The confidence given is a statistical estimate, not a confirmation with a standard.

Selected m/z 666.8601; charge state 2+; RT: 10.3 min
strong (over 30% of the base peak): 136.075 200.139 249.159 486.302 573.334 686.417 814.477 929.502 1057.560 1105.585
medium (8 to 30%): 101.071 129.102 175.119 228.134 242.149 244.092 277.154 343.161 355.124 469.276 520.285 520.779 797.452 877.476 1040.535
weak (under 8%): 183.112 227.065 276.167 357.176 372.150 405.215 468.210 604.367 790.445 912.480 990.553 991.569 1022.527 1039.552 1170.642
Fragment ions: 604.367: y5 | 790.445: y6 | 877.476: y7 | 990.553: y8 | 1105.585: y9 | 228.134: b2 | 343.161: b3 | 129.102: y1-18 | 200.139: a2
Match: NLDLSWSELKK
P(correct): 90%
PTMs: none
Formula: C60H97N15O19
Theoretical neutral mass: 1331.7085 Da
Mass error: -2.2 ppm
Intensity explained: 15%
Cleavages seen: 5 of 10
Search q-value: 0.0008
Precursor neutral mass: 1331.706 Da
Stretches of unproven order: N1-L2, S7-K11

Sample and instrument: Enzymatic digestion was performed using trypsin. Acquired on Orbitrap Fusion Lumos.